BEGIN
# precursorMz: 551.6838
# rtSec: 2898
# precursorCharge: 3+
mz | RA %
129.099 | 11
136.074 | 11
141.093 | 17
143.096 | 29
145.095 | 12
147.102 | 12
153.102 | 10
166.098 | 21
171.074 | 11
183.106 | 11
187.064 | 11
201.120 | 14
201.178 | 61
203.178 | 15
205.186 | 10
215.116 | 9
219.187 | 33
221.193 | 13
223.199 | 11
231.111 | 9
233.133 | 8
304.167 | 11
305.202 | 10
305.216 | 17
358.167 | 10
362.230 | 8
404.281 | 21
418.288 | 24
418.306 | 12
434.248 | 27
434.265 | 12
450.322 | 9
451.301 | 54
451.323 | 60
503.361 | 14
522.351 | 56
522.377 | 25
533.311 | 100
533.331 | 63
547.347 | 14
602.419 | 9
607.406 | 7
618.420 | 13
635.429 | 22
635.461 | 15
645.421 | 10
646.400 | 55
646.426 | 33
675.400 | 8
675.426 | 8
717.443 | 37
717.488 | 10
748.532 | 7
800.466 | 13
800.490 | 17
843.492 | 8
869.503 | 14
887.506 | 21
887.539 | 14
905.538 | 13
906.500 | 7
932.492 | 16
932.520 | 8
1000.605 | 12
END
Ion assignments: 451.323 (y1), 522.351 (y2), 635.429 (y3), 748.532 (y4), 418.288 (y5^2), 418.306 (b1), 533.331 (b2), 646.400 (b3), 717.443 (b4), 905.538 (b6), 800.490 (b5-H2O), 887.506 (b6-H2O), 1000.605 (b7-H2O), 618.420 (a3), 305.216 (tag ion)
Top candidate: (itraq8)-LDLATSLLAK(itraq8) 99%
Monoisotopic mass: 1652.0334 Da; Intensity explained: 34%; Bonds covered: 9 of 9; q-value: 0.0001; Observed mass: 1652.030 Da; Order taken from the database: none

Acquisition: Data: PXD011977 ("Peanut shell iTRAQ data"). Sample source (organism): Arachis hypogaea. Experimental condition: run type: fraction series; material: shell; extract: high-pH reversed-phase peptide fraction; itraq channels: mixed treatment conditions. Cleavage enzyme: trypsin. MS used: TripleTOF 5600.